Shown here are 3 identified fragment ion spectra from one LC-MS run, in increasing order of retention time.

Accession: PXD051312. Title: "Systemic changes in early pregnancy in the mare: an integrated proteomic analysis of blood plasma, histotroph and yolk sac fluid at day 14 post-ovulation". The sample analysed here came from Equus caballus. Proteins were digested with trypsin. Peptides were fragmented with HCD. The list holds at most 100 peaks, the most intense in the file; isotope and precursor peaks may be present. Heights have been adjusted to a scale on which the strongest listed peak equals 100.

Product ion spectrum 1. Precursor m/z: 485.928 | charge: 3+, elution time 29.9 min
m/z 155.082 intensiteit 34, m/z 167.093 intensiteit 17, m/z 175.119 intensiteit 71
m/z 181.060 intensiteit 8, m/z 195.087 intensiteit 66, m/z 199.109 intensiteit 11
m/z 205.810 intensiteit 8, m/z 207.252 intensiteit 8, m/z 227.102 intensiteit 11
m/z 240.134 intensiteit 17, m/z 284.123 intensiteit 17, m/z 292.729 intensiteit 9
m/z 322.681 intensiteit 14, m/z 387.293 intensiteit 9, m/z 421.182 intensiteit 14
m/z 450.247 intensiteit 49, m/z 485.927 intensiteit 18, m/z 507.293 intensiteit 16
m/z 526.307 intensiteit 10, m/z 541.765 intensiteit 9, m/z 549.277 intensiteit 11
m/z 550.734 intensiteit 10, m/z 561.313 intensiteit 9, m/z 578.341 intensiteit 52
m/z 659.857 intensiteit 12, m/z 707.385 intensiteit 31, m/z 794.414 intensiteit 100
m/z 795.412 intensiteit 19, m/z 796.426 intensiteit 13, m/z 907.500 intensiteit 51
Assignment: HGPEKLSEKFQR, 0.99
Matched peaks: {"794.414": "y6", "175.119": "y1", "195.087": "b2", "578.341": "y4", "907.500": "y7", "450.247": "y3", "155.082": "GP internal", "707.385": "y5", "795.412": "y6 isotope", "485.927": "p^3", "284.123": "GPE internal", "167.093": "a2", "322.681": "b6-H2O^2", "421.182": "b4", "659.857": "y11^2", "227.102": "PE internal", "199.109": "PE-CO internal", "549.277": "b5", "561.313": "y4-NH3"}

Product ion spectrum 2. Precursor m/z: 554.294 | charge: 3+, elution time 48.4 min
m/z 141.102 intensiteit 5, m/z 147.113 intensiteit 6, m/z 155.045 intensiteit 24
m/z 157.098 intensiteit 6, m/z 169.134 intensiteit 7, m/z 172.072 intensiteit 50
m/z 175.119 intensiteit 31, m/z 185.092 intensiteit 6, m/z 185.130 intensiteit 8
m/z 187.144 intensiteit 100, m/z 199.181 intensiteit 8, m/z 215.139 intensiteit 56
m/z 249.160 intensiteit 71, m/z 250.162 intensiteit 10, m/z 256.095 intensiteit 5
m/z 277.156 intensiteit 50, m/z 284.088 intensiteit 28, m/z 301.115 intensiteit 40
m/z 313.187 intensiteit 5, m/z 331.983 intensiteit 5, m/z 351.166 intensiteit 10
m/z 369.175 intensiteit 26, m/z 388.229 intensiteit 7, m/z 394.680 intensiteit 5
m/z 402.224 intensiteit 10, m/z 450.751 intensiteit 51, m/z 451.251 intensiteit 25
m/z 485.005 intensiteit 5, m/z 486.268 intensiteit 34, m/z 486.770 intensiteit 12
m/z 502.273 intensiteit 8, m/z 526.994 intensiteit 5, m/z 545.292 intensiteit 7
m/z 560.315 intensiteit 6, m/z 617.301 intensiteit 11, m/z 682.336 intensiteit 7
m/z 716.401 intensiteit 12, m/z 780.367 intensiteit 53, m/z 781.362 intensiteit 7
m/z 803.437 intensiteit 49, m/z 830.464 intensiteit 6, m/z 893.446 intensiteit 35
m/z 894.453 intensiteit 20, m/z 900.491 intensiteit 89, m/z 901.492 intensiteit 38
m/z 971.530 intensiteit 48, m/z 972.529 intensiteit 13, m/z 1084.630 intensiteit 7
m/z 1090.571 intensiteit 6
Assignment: GNEIYIAPSGVQKER, 0.99
Matched peaks: {"900.491": "y8", "249.160": "IY-CO internal", "450.751": "y8^2", "172.072": "b2", "277.156": "IY internal", "803.437": "y7", "971.530": "y9", "301.115": "b3", "901.492": "y8 isotope", "486.268": "y9^2", "175.119": "y1", "284.088": "b3-NH3", "451.251": "y8^2 isotope", "155.045": "b2-NH3", "972.529": "y9 isotope", "486.770": "y9^2 isotope", "716.401": "y6", "250.162": "IY-CO internal isotope", "402.224": "y7^2", "185.130": "IA internal", "185.092": "PS internal", "157.098": "GV internal", "560.315": "y4"}

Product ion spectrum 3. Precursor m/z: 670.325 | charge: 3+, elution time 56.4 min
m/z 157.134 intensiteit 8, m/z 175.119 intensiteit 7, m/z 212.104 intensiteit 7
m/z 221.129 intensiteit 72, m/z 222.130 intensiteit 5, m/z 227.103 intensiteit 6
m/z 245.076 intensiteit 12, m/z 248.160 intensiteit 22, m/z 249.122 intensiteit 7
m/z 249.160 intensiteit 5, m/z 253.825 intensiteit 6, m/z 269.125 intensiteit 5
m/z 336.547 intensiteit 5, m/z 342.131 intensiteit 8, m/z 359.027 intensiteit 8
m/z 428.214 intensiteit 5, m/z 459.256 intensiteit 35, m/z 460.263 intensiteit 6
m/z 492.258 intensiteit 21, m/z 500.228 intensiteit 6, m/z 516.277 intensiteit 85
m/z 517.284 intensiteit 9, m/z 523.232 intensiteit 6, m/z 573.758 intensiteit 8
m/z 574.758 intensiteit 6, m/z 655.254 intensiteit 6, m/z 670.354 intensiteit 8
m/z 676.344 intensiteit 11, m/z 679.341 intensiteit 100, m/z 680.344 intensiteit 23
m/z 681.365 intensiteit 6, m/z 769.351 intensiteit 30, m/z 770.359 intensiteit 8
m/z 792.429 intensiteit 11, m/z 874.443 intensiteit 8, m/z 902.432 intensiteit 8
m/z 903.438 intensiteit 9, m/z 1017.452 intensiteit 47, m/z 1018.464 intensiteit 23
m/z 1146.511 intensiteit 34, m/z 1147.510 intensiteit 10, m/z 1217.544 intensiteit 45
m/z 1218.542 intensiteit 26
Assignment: TFSRPSPEDEAIYGPNTK, 0.99
Matched peaks: {"679.341": "y6", "516.277": "y5", "221.129": "a2", "1017.452": "b9", "1217.544": "b11", "459.256": "y4", "1146.511": "b10", "1218.542": "b11 isotope", "680.344": "y6 isotope", "1018.464": "b9 isotope", "248.160": "y2", "492.258": "b4", "245.076": "ED internal", "676.344": "b6", "792.429": "y7", "1147.510": "b10 isotope", "517.284": "y5 isotope", "903.438": "b8 isotope", "902.432": "b8", "573.758": "b10^2", "342.131": "PED internal", "874.443": "a8", "212.104": "PN internal", "249.122": "b2", "460.263": "y4 isotope", "655.254": "PSPEDE internal", "500.228": "b9-H2O^2", "227.103": "PE internal", "222.130": "a2 isotope", "269.125": "GPN internal"}